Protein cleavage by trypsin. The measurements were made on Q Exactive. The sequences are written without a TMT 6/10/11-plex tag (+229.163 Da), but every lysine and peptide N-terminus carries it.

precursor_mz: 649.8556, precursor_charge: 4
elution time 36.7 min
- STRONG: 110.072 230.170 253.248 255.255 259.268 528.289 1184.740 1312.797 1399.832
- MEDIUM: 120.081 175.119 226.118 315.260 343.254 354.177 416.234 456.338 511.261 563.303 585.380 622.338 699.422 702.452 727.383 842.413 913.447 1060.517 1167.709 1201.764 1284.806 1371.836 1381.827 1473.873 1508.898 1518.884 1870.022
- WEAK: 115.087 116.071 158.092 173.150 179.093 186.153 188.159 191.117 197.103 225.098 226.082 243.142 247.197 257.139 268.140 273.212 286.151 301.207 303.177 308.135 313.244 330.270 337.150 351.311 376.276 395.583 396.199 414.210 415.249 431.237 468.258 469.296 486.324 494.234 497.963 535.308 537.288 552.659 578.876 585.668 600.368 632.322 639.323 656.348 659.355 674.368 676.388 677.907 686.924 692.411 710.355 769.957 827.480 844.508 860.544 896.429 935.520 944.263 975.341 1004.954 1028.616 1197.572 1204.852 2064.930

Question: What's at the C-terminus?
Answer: Arginine [R].

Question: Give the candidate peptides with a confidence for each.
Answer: ILENQKQSHFADAQPQQR - almost certain, 99%

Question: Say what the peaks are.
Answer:
ion	m/z
immonium H	110.072
immonium F	120.081
y1-NH3	158.092
y1	175.119
internal SH-CO	197.103
internal SH	225.098
internal QP	226.118
intact tag	230.170
y2-NH3	286.151
y2	303.177
a1	315.260
b1	343.254
internal QPQ	354.177
y3-NH3	414.210
y3	431.237
b2	456.338
internal QK	486.324
y4-NH3	511.261
y4	528.289
b3	585.380
b11^3+	585.668
internal NQK	600.368
y5-NH3	639.323
y5	656.348
b4	699.422
y6-NH3	710.355
y6	727.383
b5	827.480
y7	842.413
y8-NH3	896.429
y8	913.447
b12^2+	935.520
y9	1060.517
b6-NH3	1167.709
b6	1184.740
y10	1197.572
a7	1284.806
b7	1312.797
a8	1371.836
b8-H2O	1381.827
b8	1399.832
b9-H2O	1518.884
b12	1870.022

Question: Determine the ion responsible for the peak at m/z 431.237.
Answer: The annotation at m/z 431.237 is y3, which stands for the last 3 residues (QQR), charge 1+.

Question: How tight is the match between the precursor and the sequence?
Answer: A theoretical m/z of 649.8554 puts the error at +0.4 ppm.